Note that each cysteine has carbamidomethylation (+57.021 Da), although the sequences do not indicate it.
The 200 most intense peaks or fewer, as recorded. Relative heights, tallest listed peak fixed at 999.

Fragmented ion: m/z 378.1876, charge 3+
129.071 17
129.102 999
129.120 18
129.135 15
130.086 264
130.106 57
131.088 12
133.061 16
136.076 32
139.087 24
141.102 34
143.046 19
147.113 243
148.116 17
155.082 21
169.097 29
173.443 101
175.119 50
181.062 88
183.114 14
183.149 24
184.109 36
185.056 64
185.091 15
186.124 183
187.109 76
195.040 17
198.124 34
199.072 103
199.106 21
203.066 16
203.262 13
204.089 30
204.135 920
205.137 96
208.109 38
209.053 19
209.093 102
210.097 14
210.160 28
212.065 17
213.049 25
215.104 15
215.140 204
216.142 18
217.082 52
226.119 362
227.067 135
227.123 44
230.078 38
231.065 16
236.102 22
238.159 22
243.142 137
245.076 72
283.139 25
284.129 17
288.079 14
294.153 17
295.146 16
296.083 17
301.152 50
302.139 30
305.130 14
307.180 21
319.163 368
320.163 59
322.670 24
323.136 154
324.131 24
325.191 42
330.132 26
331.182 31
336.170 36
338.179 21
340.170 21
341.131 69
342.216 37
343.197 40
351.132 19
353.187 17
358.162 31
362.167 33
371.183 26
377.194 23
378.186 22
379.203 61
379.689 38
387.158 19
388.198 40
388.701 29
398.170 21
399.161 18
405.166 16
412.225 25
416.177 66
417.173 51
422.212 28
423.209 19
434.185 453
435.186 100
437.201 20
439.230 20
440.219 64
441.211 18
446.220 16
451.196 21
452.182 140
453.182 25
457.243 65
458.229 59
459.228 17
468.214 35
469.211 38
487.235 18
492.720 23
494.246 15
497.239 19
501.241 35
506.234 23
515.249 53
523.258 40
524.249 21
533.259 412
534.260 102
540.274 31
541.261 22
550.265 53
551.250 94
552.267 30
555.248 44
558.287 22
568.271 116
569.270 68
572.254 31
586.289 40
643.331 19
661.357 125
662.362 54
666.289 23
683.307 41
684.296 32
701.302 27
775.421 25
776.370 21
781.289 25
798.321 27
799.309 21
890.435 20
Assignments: {"129.102": "y(1)-H2O", "130.086": "y(1)-NH3", "131.088": "y(1)-NH3 isotope", "147.113": "y(1)", "148.116": "y(1) isotope", "186.124": "y(2)-H2O", "187.109": "y(2)-NH3", "204.135": "y(2)", "205.137": "y(2) isotope", "215.104": "int VD", "215.140": "a(2)", "216.142": "a(2) isotope", "217.082": "int ED-CO", "227.067": "int ED-H2O", "230.078": "int DN", "245.076": "int ED", "301.152": "y(3)-H2O", "302.139": "y(3)-NH3", "319.163": "y(3)", "320.163": "y(3) isotope", "322.670": "y(6)-NH3^2+", "330.132": "int VDD", "331.182": "y(6)^2+", "342.216": "int NKV", "343.197": "int KVD", "358.162": "b(3)", "378.186": "parent^3+", "388.198": "y(7)^2+", "388.701": "y(7)^2+ isotope", "416.177": "y(4)-H2O", "434.185": "y(4)", "435.186": "y(4) isotope", "437.201": "y(8)-NH3^2+", "457.243": "int DNKV", "458.229": "int KVDD", "501.241": "y(9)-H2O^2+", "515.249": "y(5)-H2O", "533.259": "y(5)", "534.260": "y(5) isotope", "643.331": "y(6)-H2O", "661.357": "y(6)", "662.362": "y(6) isotope", "890.435": "y(8)"}
Rank 1: IEDNKVDDGK
Confidence in the match: near certain, 99%
Theoretical neutral mass: 1131.5408 Da; Precursor error: +0.2 ppm; Share of listed intensity explained: 59%; Backbone bonds with an ion: 8 of 9; Protein: Lipoprotein (HMPREF0397_1166, D5RD81); Protein's organism: Fusobacterium nucleatum; Precursor neutral mass: 1131.541 Da; Order not fixed by the main ion series: I1-E2

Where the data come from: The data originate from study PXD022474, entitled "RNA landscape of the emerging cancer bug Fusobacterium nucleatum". The sample originates from Fusobacterium nucleatum subsp. nucleatum ATCC 23726. Sample conditions: strain: ATCC 23726. Digestion: trypsin. Instrument: Orbitrap Fusion (fragmentation by HCD).